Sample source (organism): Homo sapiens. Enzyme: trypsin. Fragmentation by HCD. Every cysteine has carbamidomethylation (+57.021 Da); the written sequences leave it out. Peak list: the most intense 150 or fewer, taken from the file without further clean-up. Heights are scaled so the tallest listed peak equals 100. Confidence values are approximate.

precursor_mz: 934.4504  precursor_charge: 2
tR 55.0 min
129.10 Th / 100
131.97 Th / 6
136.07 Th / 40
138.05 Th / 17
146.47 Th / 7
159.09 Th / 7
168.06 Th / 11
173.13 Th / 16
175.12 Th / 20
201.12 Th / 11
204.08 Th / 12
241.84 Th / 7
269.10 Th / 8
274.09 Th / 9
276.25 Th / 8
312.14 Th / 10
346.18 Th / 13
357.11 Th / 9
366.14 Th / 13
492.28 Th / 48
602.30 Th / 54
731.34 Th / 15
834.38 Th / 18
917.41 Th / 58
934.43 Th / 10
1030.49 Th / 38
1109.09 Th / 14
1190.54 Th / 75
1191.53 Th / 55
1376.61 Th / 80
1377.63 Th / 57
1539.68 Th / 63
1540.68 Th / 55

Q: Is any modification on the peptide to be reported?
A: No modification to report.

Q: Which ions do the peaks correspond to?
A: y1 +R = 175.12, y3 +NG = 346.18, y6 +GAQ = 602.30, y7 +E = 731.34, y8 +W = 917.41, y9 +L = 1030.49, y10 +C = 1190.54, y11 +W = 1376.61, y12 +Y = 1539.68, y13^2+ +K = 834.38, b2 +SI = 201.12, b4 +KY = 492.28, a2 = 173.13, imm(Y) = 136.07, imm(W) = 159.09, y10 13C = 1191.53, y12 13C = 1540.68

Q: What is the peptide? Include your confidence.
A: SIKYWCLWEGAQNGR
Match confidence: 99%

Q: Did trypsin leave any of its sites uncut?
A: 1, on the C-terminal side of K3.

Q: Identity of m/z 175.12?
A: What appears at m/z 175.12 is y1, namely the last residue (R), charge 1+.